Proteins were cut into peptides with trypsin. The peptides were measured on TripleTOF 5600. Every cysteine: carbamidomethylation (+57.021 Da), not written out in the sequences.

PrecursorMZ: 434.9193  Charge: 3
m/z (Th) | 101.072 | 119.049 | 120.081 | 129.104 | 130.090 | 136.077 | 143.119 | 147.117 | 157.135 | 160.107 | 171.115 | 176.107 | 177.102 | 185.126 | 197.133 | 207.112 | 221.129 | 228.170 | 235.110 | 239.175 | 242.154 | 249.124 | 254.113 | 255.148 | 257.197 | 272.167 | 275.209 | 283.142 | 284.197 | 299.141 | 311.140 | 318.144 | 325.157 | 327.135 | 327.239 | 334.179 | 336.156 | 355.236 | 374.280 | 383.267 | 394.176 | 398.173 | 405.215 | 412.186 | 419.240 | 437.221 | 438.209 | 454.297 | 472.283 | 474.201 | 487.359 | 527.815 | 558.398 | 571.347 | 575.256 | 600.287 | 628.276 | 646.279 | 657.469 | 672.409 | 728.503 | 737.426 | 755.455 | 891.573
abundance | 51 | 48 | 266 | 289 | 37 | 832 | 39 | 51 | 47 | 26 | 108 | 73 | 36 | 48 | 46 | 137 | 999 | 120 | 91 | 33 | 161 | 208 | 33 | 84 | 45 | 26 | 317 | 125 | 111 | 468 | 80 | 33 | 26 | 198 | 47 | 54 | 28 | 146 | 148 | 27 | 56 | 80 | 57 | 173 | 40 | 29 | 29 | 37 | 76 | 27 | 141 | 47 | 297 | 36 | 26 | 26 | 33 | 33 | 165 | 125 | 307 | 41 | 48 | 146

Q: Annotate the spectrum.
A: 275.209 [y2]; 374.280 [y3]; 487.359 [y4]; 558.398 [y5]; 657.469 [y6]; 728.503 [y7]; 891.573 [y8]; 527.815 [y9²⁺]; 249.124 [b2]; 412.186 [b3]; 575.256 [b4]; 646.279 [b5]; 129.104 [y1-H2O]; 257.197 [y2-H2O]; 394.176 [b3-H2O]; 628.276 [b5-H2O]; 221.129 [a2]; 143.119 [int. AV-CO]; 171.115 [int. AV]; 207.112 [int. YA-CO]; 228.170 [int. VK]; 235.110 [int. YA]; 283.142 [int. FY-CO]; 284.197 [int. VAL]; 299.141 [int. YY-CO]; 311.140 [int. FY]; 327.135 [int. YY]; 334.179 [int. YAV]; 355.236 [int. AVAL]; 383.267 [int. VALV]; 398.173 [int. YYA]; 405.215 [int. YAVA]; 474.201 [int. FYY]; 120.081 [imm F]; 136.077 [imm Y]

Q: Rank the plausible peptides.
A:
1. TFYYAVALVKK: 99%